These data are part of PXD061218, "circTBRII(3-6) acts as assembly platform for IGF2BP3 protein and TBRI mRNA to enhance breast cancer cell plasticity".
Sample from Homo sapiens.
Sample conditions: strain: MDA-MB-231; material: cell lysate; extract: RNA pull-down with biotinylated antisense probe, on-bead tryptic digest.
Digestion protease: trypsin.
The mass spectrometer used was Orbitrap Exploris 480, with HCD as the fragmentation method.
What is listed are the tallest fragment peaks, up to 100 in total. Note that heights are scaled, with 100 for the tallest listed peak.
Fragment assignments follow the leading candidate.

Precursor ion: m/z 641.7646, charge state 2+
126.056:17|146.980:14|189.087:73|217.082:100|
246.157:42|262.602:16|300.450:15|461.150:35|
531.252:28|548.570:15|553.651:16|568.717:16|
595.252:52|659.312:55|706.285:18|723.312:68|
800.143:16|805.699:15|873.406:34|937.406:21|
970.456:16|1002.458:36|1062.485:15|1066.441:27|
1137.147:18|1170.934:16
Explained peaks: 246.16: y2, 595.25: y5, 723.31: y6, 937.41: y8, 1066.44: y9, 217.08: b2, 461.15: b4, 531.25: y5-CH4SO, 659.31: y6-CH4SO, 706.29: y6-NH3, 873.41: y8-CH4SO, 189.09: a2
Peptide: SEEDVQSM(ox)DAR (0.99)
Elemental formula: C48H79N15O24S; Monoisotopic mass: 1281.5143 Da; Error: +0.3 ppm; Explained intensity: 70%; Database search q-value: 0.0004; From protein: E3 ubiquitin-protein ligase CHFR (CHFR, Q96EP1); Location: 372-382; Species: Homo sapiens